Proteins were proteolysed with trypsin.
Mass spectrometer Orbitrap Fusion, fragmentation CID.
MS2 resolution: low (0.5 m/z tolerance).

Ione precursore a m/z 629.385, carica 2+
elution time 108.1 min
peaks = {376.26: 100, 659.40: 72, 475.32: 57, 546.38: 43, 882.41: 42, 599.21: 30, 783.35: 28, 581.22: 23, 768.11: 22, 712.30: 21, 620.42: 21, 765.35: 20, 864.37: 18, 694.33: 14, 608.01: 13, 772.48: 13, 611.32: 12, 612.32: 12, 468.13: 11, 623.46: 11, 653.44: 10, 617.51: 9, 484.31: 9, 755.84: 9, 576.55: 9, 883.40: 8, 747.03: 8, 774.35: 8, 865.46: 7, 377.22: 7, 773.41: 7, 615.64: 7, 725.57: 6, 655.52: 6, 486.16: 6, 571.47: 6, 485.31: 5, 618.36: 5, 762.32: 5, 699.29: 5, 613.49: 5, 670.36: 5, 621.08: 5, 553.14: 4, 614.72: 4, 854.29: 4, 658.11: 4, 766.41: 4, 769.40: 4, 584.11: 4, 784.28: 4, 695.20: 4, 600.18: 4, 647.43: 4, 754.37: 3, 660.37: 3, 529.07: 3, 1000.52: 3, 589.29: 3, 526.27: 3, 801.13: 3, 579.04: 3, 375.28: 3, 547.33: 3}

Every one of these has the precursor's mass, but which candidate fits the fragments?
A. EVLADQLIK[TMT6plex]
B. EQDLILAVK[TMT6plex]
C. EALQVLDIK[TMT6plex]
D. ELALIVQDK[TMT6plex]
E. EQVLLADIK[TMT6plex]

Select B (EQDLILAVK[TMT6plex]).

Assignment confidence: high, 99%
Matched peaks:
- y1, 376.26
- y4, 659.40
- y2, 475.32
- y3, 546.38
- b8, 882.41
- b5, 599.21
- b7, 783.35
- b5-H2O, 581.22
- b6, 712.30
- precursor-H2O 2+, 620.42
- b7-H2O, 765.35
- b8-H2O, 864.37
- b6-H2O, 694.33
- y5, 772.48
- b4-H2O, 468.13
- b8 isotope, 883.40
- y1 isotope, 377.22
- y5 isotope, 773.41
- b4, 486.16
- b7 isotope, 784.28
- b5 isotope, 600.18
- y4 isotope, 660.37
- y7, 1000.52
- y3 isotope, 547.33